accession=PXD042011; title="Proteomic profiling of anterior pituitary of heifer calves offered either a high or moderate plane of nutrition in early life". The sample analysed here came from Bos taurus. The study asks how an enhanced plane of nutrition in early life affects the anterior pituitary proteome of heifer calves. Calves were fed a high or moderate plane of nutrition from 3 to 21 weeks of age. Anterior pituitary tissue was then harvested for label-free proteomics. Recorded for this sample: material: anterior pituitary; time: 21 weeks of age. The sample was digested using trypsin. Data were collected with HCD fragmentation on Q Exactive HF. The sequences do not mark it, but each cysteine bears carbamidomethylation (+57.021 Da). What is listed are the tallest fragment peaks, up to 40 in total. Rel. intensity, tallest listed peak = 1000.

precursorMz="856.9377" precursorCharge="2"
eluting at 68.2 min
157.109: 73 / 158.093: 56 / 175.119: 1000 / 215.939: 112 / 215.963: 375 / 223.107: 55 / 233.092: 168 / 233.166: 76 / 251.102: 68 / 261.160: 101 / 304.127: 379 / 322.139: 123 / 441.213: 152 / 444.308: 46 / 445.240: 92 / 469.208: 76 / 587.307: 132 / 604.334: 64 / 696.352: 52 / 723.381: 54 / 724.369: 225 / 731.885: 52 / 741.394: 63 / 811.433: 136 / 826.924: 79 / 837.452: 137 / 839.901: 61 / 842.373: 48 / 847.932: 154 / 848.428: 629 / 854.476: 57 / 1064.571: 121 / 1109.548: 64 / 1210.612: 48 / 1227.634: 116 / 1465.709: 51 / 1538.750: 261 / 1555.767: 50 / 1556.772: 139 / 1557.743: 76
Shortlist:
1) YSAFYNLLHCLRR (very strong)
Elemental formula: C78H117N23O19S
Theoretical neutral mass: 1711.8617 Da
Precursor error: -0.5 ppm
Share of listed intensity explained: 75%
Order not fixed by the main ion series: Y1-S2, Y5-L7, L11-R12
Labelled peaks:
175.119	y1+
444.308	y3+
604.334	y4+
741.394	y5+
854.476	y6+
731.885	y11++
251.102	b2+
322.139	b3+
469.208	b4+
1109.548	b9+
1538.750	b12+
157.109	y1-H2O+
158.093	y1-NH3+
587.307	y4-NH3+
724.369	y5-NH3+
837.452	y6-NH3+
1064.571	y8-NH3+
1227.634	y9-NH3+
723.381	y11-NH3++
233.092	b2-H2O+
304.127	b3-H2O+
842.373	b7-NH3+
223.107	a2+
441.213	a4+
847.932	precursor-H2O++
848.428	precursor-NH3++